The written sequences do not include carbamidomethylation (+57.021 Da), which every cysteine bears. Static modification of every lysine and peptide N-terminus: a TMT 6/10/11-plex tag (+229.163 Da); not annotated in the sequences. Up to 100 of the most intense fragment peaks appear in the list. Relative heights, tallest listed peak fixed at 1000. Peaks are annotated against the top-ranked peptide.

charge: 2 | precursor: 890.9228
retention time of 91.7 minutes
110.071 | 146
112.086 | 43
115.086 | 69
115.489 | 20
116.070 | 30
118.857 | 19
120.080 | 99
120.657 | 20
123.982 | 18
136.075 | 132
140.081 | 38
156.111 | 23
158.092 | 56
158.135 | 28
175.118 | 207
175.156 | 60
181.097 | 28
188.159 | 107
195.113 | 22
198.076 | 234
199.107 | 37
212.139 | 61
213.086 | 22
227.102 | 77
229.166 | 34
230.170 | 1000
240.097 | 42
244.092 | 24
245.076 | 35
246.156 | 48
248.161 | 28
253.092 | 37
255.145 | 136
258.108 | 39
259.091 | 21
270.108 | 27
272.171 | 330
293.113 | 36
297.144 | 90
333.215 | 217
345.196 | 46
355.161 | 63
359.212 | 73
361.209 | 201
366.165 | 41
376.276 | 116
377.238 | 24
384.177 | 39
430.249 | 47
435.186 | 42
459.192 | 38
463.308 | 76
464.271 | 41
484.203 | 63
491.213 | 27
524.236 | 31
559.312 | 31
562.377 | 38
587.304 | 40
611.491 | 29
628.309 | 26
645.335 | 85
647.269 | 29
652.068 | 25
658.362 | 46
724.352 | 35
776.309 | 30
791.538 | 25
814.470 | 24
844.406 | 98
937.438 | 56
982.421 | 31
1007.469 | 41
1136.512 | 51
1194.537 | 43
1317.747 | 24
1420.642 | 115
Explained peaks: 175.118: y1 +R, 272.171: y2 +P, 645.335: y5 +FPE, 937.438: y7 +YE, 1194.537: y9 +QE, 1420.642: y11 +PE, 361.209: b1 +M, 587.304: b3 +PE, 844.406: b5 +QE, 1007.469: b6 +Y, 1136.512: b7 +E, 158.092: y1-NH3, 255.145: y2-NH3, 628.309: y5-NH3, 333.215: a1, 559.312: a3, 355.161: int PEQ, 484.203: int PEQE, 647.269: int PEQEY, 776.309: int PEQEYE, 112.086: R-NH3 immonium, 120.080: F immonium, 136.075: Y immonium, 230.170: cleaved tag
Leading candidate: MPEQEYEFPEPR
Chance of being right: 0.99
Alternative assignments: none
Chemical formula: C77[13C]4H118N17[15N]O25S
Monoisotopic mass: 1779.8341 Da
Mass error: -1.7 ppm
Share of listed intensity explained: 57%
Bonds covered: 7 of 11
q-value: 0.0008
Protein: Anthrax toxin receptor 1 (ANTXR1, Q9H6X2)
Protein positions: 420-431
Order taken from the database: P2-E3, Q4-E5, F8-E10

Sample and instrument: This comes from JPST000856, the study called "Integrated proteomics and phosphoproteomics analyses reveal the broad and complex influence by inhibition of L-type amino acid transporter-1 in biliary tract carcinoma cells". The sample derives from Homo sapiens. Sample details: strain: KKU-100; material: biliary tract cancer cells; extract: whole proteome. The proteins underwent trypsin digestion. The peptides were measured on Q Exactive.